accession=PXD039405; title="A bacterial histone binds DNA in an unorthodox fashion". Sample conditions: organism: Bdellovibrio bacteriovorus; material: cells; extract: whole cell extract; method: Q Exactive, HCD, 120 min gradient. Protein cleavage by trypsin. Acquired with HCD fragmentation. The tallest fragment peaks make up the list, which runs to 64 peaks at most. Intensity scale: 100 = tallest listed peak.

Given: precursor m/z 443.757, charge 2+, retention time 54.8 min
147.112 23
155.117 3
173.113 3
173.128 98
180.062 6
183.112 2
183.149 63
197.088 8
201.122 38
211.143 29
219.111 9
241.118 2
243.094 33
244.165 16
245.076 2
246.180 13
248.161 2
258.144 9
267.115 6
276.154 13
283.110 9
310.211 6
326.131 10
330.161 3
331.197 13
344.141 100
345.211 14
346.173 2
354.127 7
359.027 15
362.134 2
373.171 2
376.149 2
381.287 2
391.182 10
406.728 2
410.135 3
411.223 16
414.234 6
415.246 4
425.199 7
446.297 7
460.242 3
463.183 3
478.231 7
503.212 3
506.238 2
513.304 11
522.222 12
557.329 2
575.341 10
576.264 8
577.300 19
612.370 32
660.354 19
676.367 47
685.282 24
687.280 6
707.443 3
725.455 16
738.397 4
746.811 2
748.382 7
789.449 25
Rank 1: PLVVM[+15.9949]SPK 99%
Chemical formula: C40H71N9O11S; Cleavages seen: 7 of 7; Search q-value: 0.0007; Residues the ladder does not order: none
Marked peaks: 147.112 [y1], 183.149 [a2], 211.143 [b2], 244.165 [y2], 310.211 [b3], 331.197 [y3], 414.234 [y4-CH4SO], 478.231 [y4], 513.304 [y5-CH4SO], 577.300 [y5], 612.370 [y6-CH4SO], 676.367 [y6], 725.455 [y7-CH4SO], 789.449 [y7]